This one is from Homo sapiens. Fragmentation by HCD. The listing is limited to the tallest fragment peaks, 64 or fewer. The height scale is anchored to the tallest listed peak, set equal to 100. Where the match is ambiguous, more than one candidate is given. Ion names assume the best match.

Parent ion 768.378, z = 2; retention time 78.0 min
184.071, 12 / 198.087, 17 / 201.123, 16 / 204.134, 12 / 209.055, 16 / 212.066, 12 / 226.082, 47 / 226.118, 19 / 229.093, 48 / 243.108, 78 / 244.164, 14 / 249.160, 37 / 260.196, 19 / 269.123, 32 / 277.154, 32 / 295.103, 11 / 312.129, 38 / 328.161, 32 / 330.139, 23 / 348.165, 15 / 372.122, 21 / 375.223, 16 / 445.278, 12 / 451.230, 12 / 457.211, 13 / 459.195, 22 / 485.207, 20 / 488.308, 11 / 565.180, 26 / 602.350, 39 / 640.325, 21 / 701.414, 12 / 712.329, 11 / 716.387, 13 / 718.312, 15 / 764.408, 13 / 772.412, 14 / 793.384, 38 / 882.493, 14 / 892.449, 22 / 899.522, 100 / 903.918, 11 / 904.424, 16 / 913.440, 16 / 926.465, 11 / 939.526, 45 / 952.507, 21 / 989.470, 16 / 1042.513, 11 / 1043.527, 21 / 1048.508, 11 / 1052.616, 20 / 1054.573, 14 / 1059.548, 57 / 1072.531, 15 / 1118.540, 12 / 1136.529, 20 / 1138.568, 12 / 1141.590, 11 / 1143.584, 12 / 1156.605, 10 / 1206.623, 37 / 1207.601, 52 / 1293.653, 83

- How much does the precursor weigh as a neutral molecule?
  By the relation M = (m/z − 1.00728) × 2, M is 1534.741 Da.

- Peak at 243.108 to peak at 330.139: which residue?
  The spacing comes out at 87.031. That corresponds to serine (S), residue mass 87.032.

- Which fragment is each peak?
  y(2) 260.196, y(3) 375.223, y(4) 488.308, y(5) 602.350, y(6) 701.414, y(8) 899.522, y(9) 1059.548, y(10) 1206.623, y(11) 1293.653, b(2) 243.108, b(3) 330.139, y(8)-NH3 882.493, y(9)-NH3 1042.513, b(2)-NH3 226.082, b(3)-H2O 312.129, b(4)-H2O 459.195, internal PTVNLD 640.325

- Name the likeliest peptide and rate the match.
  1. NQSFC(cam)PTVNLDKL - 0.99

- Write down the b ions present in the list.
  b2 and b3.

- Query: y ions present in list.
  y2, y3, y4, y5, y6, y8, y9, y10 and y11.

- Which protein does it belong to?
  Large ribosomal subunit protein uL15 (RPL27A, P46776), residues 66 to 78.